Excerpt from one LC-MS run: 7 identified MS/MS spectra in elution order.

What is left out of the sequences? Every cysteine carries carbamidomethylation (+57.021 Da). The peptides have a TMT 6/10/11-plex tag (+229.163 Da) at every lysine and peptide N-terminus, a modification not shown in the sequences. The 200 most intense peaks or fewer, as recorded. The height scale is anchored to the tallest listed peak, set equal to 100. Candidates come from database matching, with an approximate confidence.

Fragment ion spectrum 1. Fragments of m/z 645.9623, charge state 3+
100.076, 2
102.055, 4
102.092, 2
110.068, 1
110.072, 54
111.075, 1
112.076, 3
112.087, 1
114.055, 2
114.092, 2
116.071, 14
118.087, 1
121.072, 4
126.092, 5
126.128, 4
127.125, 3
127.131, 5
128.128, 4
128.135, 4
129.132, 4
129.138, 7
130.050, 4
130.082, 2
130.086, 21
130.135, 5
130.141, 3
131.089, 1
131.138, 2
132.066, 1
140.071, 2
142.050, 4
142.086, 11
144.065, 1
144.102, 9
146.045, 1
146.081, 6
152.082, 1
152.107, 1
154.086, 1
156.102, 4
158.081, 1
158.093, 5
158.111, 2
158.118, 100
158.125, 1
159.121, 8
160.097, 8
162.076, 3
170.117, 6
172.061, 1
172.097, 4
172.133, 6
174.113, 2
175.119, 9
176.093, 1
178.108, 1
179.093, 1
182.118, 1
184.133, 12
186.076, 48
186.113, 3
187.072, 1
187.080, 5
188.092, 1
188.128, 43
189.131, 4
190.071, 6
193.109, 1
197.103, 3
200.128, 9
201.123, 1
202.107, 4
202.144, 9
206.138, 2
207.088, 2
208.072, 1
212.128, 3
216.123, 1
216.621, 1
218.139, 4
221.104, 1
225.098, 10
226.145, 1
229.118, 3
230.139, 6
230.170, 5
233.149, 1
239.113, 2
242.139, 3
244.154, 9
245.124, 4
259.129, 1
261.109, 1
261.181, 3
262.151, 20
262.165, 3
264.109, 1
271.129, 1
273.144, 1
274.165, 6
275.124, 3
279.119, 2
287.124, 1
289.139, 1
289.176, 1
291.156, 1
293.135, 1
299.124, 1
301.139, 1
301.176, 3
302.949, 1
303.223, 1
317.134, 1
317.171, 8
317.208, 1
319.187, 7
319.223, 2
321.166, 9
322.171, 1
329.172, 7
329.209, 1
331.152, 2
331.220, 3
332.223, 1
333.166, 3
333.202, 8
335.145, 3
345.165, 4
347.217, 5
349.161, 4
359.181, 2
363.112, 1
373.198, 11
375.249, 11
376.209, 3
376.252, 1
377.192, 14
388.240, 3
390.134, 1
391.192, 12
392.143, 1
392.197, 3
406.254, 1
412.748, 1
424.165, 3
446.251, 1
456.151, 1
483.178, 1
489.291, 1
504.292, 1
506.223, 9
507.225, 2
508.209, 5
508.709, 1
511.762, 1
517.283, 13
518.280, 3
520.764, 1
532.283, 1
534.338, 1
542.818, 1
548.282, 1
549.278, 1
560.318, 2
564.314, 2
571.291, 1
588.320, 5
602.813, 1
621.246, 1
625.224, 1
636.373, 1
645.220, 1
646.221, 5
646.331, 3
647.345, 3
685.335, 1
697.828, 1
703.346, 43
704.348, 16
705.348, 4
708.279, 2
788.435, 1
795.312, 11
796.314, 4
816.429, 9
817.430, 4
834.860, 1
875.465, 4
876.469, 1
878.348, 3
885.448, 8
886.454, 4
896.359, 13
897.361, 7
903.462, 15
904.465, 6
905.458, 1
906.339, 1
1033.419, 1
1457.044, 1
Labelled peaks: {"102.055": "imm. E", "110.072": "imm. H", "111.075": "imm. H iso1", "112.087": "imm. R-NH3", "126.128": "reporter ion", "127.125": "reporter ion", "127.131": "reporter ion", "128.128": "reporter ion", "128.135": "reporter ion", "129.132": "reporter ion", "129.138": "reporter ion", "130.135": "reporter ion", "130.141": "reporter ion", "131.138": "reporter ion", "158.093": "y1-NH3", "175.119": "y1", "230.170": "whole tag", "245.124": "y2-NH3", "262.151": "y2", "303.223": "a1", "331.220": "b1", "332.223": "b1 iso1", "388.240": "b2", "391.192": "y3", "392.197": "y3 iso1", "489.291": "a3", "506.223": "y4", "507.225": "y4 iso1", "508.209": "y9-H2O(2+)", "508.709": "y9-H2O(2+) iso1", "511.762": "b8-H2O(2+)", "517.283": "b3", "520.764": "b8(2+)", "571.291": "b9(2+)", "588.320": "b4", "621.246": "y5", "685.335": "b5-H2O", "703.346": "b5", "704.348": "b5 iso1", "705.348": "b5 iso2", "708.279": "y6", "788.435": "a6", "795.312": "y7", "796.314": "y7 iso1", "816.429": "b6", "817.430": "b6 iso1", "875.465": "a7", "876.469": "a7 iso1", "878.348": "y8-H2O", "885.448": "b7-H2O", "886.454": "b7-H2O iso1", "896.359": "y8", "897.361": "y8 iso1", "903.462": "b7", "904.465": "b7 iso1", "1033.419": "y9"}
Best candidate: TGEADLSHTSSDDESR [confident]
Chemical formula: C73[13C]4H123N22[15N]O35 | Share of listed intensity explained: 36% | Protein match: Obscurin (Obscn, A2AAJ9) | Taxon: Mus musculus

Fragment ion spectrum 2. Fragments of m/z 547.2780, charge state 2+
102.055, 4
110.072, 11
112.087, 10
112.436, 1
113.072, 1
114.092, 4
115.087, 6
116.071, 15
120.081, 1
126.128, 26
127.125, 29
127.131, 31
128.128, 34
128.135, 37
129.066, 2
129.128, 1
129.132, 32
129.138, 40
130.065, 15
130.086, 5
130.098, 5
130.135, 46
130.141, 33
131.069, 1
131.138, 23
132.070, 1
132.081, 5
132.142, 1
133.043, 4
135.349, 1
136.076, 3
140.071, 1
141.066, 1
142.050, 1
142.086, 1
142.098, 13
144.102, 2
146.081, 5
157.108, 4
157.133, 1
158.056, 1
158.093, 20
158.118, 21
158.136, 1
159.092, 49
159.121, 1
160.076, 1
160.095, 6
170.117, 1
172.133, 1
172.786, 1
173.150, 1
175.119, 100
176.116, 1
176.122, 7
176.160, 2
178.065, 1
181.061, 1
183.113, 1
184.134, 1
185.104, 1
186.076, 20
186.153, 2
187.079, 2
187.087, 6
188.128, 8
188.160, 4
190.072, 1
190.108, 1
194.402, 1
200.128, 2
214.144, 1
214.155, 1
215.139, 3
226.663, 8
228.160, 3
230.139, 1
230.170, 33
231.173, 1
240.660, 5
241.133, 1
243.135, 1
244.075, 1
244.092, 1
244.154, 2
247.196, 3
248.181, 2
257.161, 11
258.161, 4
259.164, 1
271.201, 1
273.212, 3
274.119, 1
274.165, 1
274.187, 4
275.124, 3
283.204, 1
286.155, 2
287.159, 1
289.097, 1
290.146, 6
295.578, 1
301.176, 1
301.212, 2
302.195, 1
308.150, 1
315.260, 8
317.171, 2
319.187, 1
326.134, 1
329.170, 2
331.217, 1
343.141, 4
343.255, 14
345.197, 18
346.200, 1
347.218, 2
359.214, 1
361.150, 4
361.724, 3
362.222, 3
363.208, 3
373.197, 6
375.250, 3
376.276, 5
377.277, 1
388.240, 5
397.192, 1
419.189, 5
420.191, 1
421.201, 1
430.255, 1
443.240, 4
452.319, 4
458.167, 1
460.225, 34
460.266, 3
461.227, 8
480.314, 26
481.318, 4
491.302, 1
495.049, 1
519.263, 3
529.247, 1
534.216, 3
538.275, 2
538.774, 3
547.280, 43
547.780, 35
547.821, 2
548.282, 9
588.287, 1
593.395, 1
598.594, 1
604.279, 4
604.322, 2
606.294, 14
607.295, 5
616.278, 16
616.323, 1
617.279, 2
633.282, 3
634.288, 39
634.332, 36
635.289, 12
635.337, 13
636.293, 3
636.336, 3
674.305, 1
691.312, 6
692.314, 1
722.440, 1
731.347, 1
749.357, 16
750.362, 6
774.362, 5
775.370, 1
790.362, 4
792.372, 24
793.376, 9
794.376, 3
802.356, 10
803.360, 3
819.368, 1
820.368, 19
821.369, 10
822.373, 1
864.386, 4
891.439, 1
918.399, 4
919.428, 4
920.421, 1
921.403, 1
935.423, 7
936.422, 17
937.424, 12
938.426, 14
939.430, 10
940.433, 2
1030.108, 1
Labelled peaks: {"112.087": "imm. R-NH3", "126.128": "reporter ion", "127.125": "reporter ion", "127.131": "reporter ion", "128.128": "reporter ion", "128.135": "reporter ion", "129.128": "reporter ion", "129.132": "reporter ion", "129.138": "reporter ion", "130.135": "reporter ion", "130.141": "reporter ion", "131.138": "reporter ion", "132.142": "reporter ion iso1", "157.108": "y1-H2O", "158.093": "y1-NH3", "159.092": "imm. W", "160.095": "imm. W iso1", "175.119": "y1", "176.122": "y1 iso1", "230.170": "whole tag", "231.173": "whole tag iso1", "257.161": "y2-NH3", "258.161": "internal-WV-CO", "259.164": "internal-WV-CO iso1", "274.119": "internal-SW", "274.187": "y2", "286.155": "internal-WV", "343.141": "internal-SSW-H2O", "345.197": "b1", "346.200": "b1 iso1", "361.150": "internal-SSW", "443.240": "y3-NH3", "460.225": "b2", "460.266": "y3", "461.227": "b2 iso1", "519.263": "a3", "529.247": "b3-H2O", "538.275": "precursor-H2O(2+)", "547.280": "precursor(2+)", "547.780": "precursor(2+) iso1", "548.282": "precursor(2+) iso2", "606.294": "a4", "607.295": "a4 iso1", "616.278": "b4-H2O", "616.323": "y5-H2O", "617.279": "b4-H2O iso1", "634.288": "b4", "634.332": "y5", "635.289": "b4 iso1", "635.337": "y5 iso1", "636.293": "b4 iso2", "636.336": "y5 iso2", "731.347": "y6-H2O", "749.357": "y6", "750.362": "y6 iso1", "792.372": "a5", "793.376": "a5 iso1", "794.376": "a5 iso2", "802.356": "b5-H2O", "803.360": "b5-H2O iso1", "820.368": "b5", "821.369": "b5 iso1", "822.373": "b5 iso2", "891.439": "a6", "919.428": "b6"}
Best candidate: DDSSWVR [probable]
Chemical formula: C44[13C]4H73N12[15N]O16 | Share of listed intensity explained: 68% | Protein match: Dystonin (Dst, Q91ZU6) | Taxon: Mus musculus

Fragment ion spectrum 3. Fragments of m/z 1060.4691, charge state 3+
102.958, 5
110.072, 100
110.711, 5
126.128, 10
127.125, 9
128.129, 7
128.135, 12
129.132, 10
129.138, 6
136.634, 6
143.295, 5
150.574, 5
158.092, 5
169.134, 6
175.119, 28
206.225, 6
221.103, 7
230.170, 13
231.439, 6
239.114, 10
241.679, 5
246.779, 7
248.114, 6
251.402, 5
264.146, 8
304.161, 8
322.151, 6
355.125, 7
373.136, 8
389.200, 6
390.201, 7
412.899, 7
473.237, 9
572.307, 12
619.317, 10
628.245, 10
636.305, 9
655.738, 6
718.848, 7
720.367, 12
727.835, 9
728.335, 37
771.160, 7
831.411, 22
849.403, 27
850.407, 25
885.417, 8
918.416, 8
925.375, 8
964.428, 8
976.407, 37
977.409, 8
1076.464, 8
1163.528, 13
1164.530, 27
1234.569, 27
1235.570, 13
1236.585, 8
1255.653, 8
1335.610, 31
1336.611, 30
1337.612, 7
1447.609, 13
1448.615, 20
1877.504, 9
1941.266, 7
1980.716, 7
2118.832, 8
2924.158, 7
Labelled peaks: {"110.072": "imm. H", "126.128": "reporter ion", "127.125": "reporter ion", "128.129": "reporter ion", "128.135": "reporter ion", "129.132": "reporter ion", "129.138": "reporter ion", "158.092": "y1-NH3", "175.119": "y1", "221.103": "internal-HT-H2O", "230.170": "whole tag", "239.114": "internal-HT", "355.125": "internal-QED-H2O", "373.136": "internal-QED", "390.201": "b1", "473.237": "b2-CH4SO", "572.307": "b3-CH4SO", "619.317": "y5", "636.305": "b3", "720.367": "y6", "727.835": "y13-H2O(2+)", "728.335": "y13-NH3(2+)", "849.403": "y7", "850.407": "y7 iso1", "925.375": "b5", "964.428": "y8", "976.407": "b6-CH4SO", "977.409": "b6-CH4SO iso1", "1163.528": "y10", "1234.569": "y11", "1235.570": "y11 iso1", "1335.610": "y12", "1336.611": "y12 iso1", "1337.612": "y12 iso2", "1447.609": "b10-CH4SO", "1448.615": "b10-CH4SO iso1"}
Best candidate: CM(ox)VCEDVQEDPVHTAAQDETSQQTR [probable]
Chemical formula: C123[13C]4H204N37[15N]O51S3 | Share of listed intensity explained: 70% | Protein match: Cardiac-enriched FHL2-interacting protein (CEFIP, D3Z1D3) | Taxon: Mus musculus

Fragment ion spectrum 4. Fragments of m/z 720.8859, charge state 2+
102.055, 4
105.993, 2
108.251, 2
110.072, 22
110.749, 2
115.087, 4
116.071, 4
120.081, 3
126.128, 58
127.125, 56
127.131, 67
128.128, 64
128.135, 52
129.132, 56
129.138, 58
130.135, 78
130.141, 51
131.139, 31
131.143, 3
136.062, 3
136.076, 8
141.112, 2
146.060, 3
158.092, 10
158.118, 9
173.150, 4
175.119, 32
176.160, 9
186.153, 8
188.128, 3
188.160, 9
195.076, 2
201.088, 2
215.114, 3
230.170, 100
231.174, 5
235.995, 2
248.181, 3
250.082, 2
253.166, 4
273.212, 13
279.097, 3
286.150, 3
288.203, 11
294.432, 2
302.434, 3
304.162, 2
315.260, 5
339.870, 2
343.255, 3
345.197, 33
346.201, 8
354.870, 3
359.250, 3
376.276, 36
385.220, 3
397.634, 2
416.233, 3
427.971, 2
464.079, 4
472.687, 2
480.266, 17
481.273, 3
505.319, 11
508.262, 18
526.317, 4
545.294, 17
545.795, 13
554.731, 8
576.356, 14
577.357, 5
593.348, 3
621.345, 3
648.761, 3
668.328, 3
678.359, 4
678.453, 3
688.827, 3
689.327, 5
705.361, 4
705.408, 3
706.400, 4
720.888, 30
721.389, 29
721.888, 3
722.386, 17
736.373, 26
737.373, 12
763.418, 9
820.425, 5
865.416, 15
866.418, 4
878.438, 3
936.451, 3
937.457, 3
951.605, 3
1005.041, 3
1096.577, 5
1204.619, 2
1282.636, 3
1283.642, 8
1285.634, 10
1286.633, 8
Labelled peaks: {"102.055": "imm. E", "126.128": "reporter ion", "127.125": "reporter ion", "127.131": "reporter ion", "128.128": "reporter ion", "128.135": "reporter ion", "129.132": "reporter ion", "129.138": "reporter ion", "130.135": "reporter ion", "130.141": "reporter ion", "131.139": "reporter ion", "131.143": "reporter ion", "136.076": "imm. Y", "230.170": "whole tag", "231.174": "whole tag iso1", "345.197": "b1", "346.201": "b1 iso1", "359.250": "y1-NH3", "376.276": "y1", "480.266": "a2", "481.273": "a2 iso1", "505.319": "y2", "508.262": "b2", "576.356": "y3", "577.357": "y3 iso1", "593.348": "a3", "621.345": "b3", "720.888": "precursor(2+)", "721.389": "precursor(2+) iso1", "721.888": "precursor(2+) iso2", "736.373": "b4", "737.373": "b4 iso1", "820.425": "y5", "865.416": "b5", "866.418": "b5 iso1", "936.451": "b6", "937.457": "b6 iso1", "1096.577": "y7"}
Best candidate: DYIDEAEK [confident]
Chemical formula: C58[13C]8H103N11[15N]2O22 | Share of listed intensity explained: 73% | Protein match: Laminin subunit alpha-2 (Lama2, Q60675) | Taxon: Mus musculus

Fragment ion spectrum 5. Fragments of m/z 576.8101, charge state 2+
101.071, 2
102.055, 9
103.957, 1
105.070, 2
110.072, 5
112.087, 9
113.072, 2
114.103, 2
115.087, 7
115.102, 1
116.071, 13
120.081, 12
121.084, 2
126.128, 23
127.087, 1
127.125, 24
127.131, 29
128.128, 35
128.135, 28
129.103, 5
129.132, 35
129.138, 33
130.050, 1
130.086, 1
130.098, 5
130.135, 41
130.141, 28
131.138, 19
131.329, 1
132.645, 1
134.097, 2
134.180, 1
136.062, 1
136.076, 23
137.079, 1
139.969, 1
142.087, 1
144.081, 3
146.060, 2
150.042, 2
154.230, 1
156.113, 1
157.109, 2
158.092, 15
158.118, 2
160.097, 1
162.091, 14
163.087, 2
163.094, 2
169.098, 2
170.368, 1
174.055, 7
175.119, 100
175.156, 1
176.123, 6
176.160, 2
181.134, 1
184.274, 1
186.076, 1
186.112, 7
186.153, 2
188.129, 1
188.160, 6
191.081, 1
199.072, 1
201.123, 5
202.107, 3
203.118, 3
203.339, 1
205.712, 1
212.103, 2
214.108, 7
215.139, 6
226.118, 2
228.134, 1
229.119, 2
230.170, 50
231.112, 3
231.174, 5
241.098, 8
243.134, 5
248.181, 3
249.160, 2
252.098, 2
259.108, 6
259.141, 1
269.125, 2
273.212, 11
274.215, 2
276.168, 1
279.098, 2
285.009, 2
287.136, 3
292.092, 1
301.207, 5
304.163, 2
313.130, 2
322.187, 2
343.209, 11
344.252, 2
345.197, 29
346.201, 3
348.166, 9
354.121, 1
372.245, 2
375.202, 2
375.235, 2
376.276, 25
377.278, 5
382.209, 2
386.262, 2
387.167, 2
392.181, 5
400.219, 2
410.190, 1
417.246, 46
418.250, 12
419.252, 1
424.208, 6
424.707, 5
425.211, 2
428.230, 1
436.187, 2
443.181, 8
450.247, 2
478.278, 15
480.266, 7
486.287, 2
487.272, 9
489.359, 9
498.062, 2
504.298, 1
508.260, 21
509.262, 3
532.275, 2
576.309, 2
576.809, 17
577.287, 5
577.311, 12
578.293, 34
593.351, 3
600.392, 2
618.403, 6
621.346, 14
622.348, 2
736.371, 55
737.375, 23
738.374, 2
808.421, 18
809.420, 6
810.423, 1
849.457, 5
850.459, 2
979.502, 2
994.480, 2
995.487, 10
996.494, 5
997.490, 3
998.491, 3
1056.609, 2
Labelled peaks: {"102.055": "imm. E", "112.087": "imm. R-NH3", "126.128": "reporter ion", "127.125": "reporter ion", "127.131": "reporter ion", "128.128": "reporter ion", "128.135": "reporter ion", "129.132": "reporter ion", "129.138": "reporter ion", "130.135": "reporter ion", "130.141": "reporter ion", "131.138": "reporter ion", "136.076": "imm. Y", "137.079": "imm. Y iso1", "157.109": "y1-H2O", "158.092": "y1-NH3", "175.119": "y1", "176.123": "y1 iso1", "201.123": "internal-LD-CO", "215.139": "internal-LE-CO", "229.119": "internal-LD", "230.170": "whole tag", "231.174": "whole tag iso1", "243.134": "internal-LE", "287.136": "y2-NH3", "304.163": "y2", "345.197": "b1", "346.201": "b1 iso1", "392.181": "internal-YLD", "400.219": "y3-NH3", "417.246": "y3", "418.250": "y3 iso1", "419.252": "y3 iso2", "480.266": "a2", "508.260": "b2", "509.262": "b2 iso1", "532.275": "y4", "576.809": "precursor(2+)", "577.311": "precursor(2+) iso1", "593.351": "a3", "621.346": "b3", "622.348": "b3 iso1", "736.371": "b4", "737.375": "b4 iso1", "738.374": "b4 iso2", "808.421": "y6", "809.420": "y6 iso1", "810.423": "y6 iso2", "849.457": "b5", "850.459": "b5 iso1"}
Best candidate: DYLDLER [confident]
Chemical formula: C48[13C]4H82N11[15N]O17 | Share of listed intensity explained: 67% | Protein match: Protein HEXIM2 (Hexim2, Q3TVI4) | Taxon: Mus musculus

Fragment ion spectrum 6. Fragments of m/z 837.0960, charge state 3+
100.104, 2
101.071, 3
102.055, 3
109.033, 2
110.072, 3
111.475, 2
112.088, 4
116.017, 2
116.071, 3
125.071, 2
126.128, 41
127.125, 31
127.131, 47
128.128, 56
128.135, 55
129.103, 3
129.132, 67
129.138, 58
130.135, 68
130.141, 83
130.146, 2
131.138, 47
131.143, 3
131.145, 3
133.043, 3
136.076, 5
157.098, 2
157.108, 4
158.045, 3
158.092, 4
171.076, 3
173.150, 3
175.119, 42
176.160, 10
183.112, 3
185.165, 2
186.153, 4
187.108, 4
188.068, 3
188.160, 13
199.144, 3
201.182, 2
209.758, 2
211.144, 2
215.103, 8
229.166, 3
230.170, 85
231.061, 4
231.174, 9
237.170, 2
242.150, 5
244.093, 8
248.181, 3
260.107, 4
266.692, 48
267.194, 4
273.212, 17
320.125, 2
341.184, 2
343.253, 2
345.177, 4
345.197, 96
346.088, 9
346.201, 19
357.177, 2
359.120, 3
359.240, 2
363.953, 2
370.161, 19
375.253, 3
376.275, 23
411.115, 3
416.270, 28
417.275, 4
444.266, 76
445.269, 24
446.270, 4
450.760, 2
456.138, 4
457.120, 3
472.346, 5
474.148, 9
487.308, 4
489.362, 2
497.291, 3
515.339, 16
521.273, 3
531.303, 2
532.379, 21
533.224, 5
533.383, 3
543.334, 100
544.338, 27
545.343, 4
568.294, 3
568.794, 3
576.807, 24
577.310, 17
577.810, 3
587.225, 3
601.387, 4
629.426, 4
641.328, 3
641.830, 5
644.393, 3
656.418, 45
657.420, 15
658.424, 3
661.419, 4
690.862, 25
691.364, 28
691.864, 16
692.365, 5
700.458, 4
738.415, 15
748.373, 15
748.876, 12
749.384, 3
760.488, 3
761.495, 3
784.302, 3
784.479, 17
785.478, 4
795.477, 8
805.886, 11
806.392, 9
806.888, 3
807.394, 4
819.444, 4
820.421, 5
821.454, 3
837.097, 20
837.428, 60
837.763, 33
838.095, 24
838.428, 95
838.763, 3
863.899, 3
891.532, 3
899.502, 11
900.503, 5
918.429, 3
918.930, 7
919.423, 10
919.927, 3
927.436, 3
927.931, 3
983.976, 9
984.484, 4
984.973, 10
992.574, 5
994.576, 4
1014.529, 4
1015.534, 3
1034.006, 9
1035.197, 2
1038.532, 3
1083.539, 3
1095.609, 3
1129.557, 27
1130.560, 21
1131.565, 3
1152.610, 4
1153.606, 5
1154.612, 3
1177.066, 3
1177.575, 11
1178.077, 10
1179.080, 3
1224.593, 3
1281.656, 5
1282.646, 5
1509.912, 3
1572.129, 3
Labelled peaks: {"101.071": "imm. Q", "102.055": "imm. E", "112.088": "imm. R-NH3", "126.128": "reporter ion", "127.125": "reporter ion", "127.131": "reporter ion", "128.128": "reporter ion", "128.135": "reporter ion", "129.132": "reporter ion", "129.138": "reporter ion", "130.135": "reporter ion", "130.141": "reporter ion", "130.146": "reporter ion", "131.138": "reporter ion", "131.143": "reporter ion", "131.145": "reporter ion", "133.043": "imm. C(cam)", "157.108": "y1-H2O", "158.092": "y1-NH3", "175.119": "y1", "187.108": "internal-DV-CO", "199.144": "internal-VV", "215.103": "internal-DV", "230.170": "whole tag", "231.061": "internal-DD", "231.174": "whole tag iso1", "242.150": "internal-IQ", "244.093": "internal-QD", "266.692": "y2(2+)", "267.194": "y2(2+) iso1", "345.197": "b1", "346.088": "internal-DDD", "346.201": "b1 iso1", "357.177": "internal-IQD", "359.120": "internal-QDD", "416.270": "a2", "417.275": "a2 iso1", "444.266": "b2", "445.269": "b2 iso1", "446.270": "b2 iso2", "474.148": "internal-QDDD", "487.308": "internal-EK", "515.339": "a3", "532.379": "y2", "533.383": "y2 iso1", "543.334": "b3", "544.338": "b3 iso1", "545.343": "b3 iso2", "568.294": "y7-NH3(2+)", "568.794": "y7-NH3(2+) iso1", "576.807": "y7(2+)", "577.310": "y7(2+) iso1", "577.810": "y7(2+) iso2", "641.328": "y8(2+)", "644.393": "y3-NH3", "656.418": "b4", "657.420": "b4 iso1", "658.424": "b4 iso2", "661.419": "y3", "690.862": "y9(2+)", "691.364": "y9(2+) iso1", "691.864": "y9(2+) iso2", "692.365": "y9(2+) iso3", "748.373": "y10(2+)", "748.876": "y10(2+) iso1", "749.384": "y10(2+) iso2", "760.488": "y4", "761.495": "y4 iso1", "784.479": "b5", "785.478": "b5 iso1", "805.886": "y11(2+)", "806.392": "y11(2+) iso1", "806.888": "y11(2+) iso2", "807.394": "y11(2+) iso3", "837.097": "precursor(3+)", "891.532": "y5", "899.502": "b6", "900.503": "b6 iso1", "918.429": "y13-H2O(2+)", "918.930": "y13-H2O(2+) iso1", "927.436": "y13(2+)", "927.931": "y13(2+) iso1", "983.976": "y14(2+)", "984.484": "y14(2+) iso1", "992.574": "y6", "1014.529": "b7", "1015.534": "b7 iso1", "1129.557": "b8", "1130.560": "b8 iso1", "1131.565": "b8 iso2", "1152.610": "y7", "1153.606": "y7 iso1", "1154.612": "y7 iso2", "1281.656": "y8"}
Best candidate: DVVIQDDDVECTMVEKR [confident]
Chemical formula: C99[13C]8H179N25[15N]2O37S2 | Share of listed intensity explained: 75%

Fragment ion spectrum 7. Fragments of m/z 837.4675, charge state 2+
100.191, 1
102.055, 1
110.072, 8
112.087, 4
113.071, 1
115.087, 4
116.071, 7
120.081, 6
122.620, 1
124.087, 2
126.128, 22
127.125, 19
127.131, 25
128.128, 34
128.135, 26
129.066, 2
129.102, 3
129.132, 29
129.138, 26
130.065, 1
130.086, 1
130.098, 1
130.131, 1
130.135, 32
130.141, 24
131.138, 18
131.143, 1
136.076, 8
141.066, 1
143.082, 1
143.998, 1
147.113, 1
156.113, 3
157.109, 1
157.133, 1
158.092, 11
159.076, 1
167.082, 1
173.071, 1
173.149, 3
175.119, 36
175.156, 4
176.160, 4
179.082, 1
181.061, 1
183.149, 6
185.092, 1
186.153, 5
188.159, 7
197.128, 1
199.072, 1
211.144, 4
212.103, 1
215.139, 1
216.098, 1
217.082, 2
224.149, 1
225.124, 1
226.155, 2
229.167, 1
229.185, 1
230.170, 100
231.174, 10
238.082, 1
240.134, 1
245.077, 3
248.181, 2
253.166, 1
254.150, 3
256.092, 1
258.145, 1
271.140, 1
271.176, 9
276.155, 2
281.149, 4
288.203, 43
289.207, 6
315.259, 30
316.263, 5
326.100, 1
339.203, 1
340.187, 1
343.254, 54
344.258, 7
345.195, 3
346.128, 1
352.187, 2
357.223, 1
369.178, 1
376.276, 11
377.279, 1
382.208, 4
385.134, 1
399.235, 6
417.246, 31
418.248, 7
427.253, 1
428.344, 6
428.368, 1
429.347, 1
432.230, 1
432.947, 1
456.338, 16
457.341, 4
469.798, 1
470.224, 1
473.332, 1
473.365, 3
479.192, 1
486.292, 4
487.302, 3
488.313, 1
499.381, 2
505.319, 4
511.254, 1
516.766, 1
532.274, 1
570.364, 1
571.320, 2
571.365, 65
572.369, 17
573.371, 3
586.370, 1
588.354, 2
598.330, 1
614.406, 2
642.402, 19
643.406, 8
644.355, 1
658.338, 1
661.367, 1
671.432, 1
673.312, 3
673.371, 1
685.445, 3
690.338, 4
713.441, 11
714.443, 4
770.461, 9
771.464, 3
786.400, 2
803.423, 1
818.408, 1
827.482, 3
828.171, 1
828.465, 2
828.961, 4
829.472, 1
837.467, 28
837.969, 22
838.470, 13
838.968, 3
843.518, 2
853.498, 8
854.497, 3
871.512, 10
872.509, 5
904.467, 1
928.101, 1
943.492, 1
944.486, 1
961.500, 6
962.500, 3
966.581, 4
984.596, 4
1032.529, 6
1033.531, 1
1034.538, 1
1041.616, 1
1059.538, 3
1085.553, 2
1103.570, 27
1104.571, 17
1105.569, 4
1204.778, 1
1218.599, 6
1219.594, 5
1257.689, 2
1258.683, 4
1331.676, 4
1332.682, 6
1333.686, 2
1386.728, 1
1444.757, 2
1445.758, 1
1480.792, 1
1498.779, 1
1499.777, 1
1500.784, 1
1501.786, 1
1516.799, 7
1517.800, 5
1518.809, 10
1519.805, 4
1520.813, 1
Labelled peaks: {"102.055": "imm. E", "112.087": "imm. R-NH3", "115.087": "internal-AA-CO", "126.128": "reporter ion", "127.125": "reporter ion", "127.131": "reporter ion", "128.128": "reporter ion", "128.135": "reporter ion", "129.066": "internal-AG", "129.132": "reporter ion", "129.138": "reporter ion", "130.131": "reporter ion", "130.135": "reporter ion", "130.141": "reporter ion", "131.138": "reporter ion", "131.143": "reporter ion", "141.066": "internal-GT-H2O", "143.082": "internal-AA", "157.109": "y1-H2O", "158.092": "y1-NH3", "159.076": "internal-GT", "175.119": "y1", "197.128": "internal-TL-H2O", "199.072": "internal-TD-H2O", "215.139": "internal-TL", "217.082": "internal-TD", "230.170": "whole tag", "231.174": "whole tag iso1", "245.077": "internal-DE", "271.176": "y2-NH3", "288.203": "y2", "289.207": "y2 iso1", "315.259": "a1", "316.263": "a1 iso1", "343.254": "b1", "344.258": "b1 iso1", "399.235": "y3-H2O", "417.246": "y3", "418.248": "y3 iso1", "428.344": "a2", "429.347": "a2 iso1", "456.338": "b2", "457.341": "b2 iso1", "516.766": "y10(2+)", "532.274": "y4", "571.365": "b3", "572.369": "b3 iso1", "573.371": "b3 iso2", "614.406": "a4", "642.402": "b4", "643.406": "b4 iso1", "673.312": "y6-NH3", "685.445": "a5", "690.338": "y6", "713.441": "b5", "714.443": "b5 iso1", "770.461": "b6", "771.464": "b6 iso1", "786.400": "y7-NH3", "803.423": "y7", "828.465": "precursor-H2O(2+)", "828.961": "precursor-NH3(2+)", "837.467": "precursor(2+)", "837.969": "precursor(2+) iso1", "838.470": "precursor(2+) iso2", "838.968": "precursor(2+) iso3", "843.518": "a7", "853.498": "b7-H2O", "854.497": "b7-H2O iso1", "871.512": "b7", "872.509": "b7 iso1", "904.467": "y8", "943.492": "y9-H2O", "961.500": "y9", "962.500": "y9 iso1", "966.581": "b8-H2O", "984.596": "b8", "1032.529": "y10", "1033.531": "y10 iso1", "1034.538": "y10 iso2", "1041.616": "b9", "1085.553": "y11-H2O", "1103.570": "y11", "1104.571": "y11 iso1", "1105.569": "y11 iso2", "1218.599": "y12", "1219.594": "y12 iso1", "1257.689": "b11", "1331.676": "y13", "1332.682": "y13 iso1", "1333.686": "y13 iso2", "1386.728": "b12"}
Best candidate: LIDAAGTLGTDELR [confident]
Chemical formula: C69[13C]4H125N18[15N]O25 | Share of listed intensity explained: 82% | Protein match: Ribosomal biogenesis protein LAS1L (Las1l, A2BE28) | Taxon: Mus musculus

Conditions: Sample origin: Mus musculus. Recorded for this sample: strain: C57BL/6 background; material: tibialis anterior muscle; health: mixed: healthy and Duchenne muscular dystrophy models; time: 80 weeks of age; multiplexed genotypes: wild type, mdx, mdx52 (3 mice each); fraction: IEF fraction 15. enzyme=trypsin. For these measurements the instrument was Q Exactive and fragmentation was done by HCD.